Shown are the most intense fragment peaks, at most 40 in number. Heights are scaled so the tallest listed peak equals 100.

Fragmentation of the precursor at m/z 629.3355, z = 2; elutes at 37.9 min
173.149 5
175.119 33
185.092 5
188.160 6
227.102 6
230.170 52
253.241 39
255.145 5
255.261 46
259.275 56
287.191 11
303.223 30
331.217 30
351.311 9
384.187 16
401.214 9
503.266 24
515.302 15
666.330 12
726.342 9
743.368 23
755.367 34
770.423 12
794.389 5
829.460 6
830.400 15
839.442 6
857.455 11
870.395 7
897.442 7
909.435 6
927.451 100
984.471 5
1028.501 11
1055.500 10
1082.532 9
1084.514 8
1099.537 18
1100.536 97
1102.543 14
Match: [TMT6plex]-TPSPASSPER
Confidence: 99%
Molecular formula: C50[13C]4H89N14[15N]O19; Share of listed intensity explained: 45%; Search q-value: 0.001; Residues the ladder does not order: P4-S6, P8-E9
What each peak is: 175.119 -> y1+, 401.214 -> y3+, 743.368 -> y7+, 830.400 -> y8+, 927.451 -> y9+, 331.217 -> b1+, 515.302 -> b3+, 770.423 -> b6+, 857.455 -> b7+, 384.187 -> y3-NH3+, 726.342 -> y7-NH3+, 909.435 -> y9-H2O+, 839.442 -> b7-H2O+, 303.223 -> a1+, 829.460 -> a7+, 230.170 -> intact tag

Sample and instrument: The sample under study is from Mytilus galloprovincialis. Experimental condition: run type: fraction series; material: gills; mixed conditions: control, solvent control (acetone) and TDCPP 10 µg/L at 7 and 28 days; extract: high pH reversed-phase peptide fraction; fraction: fraction 2. Digestion of the proteins employed trypsin. Instrument: LTQ Orbitrap Elite.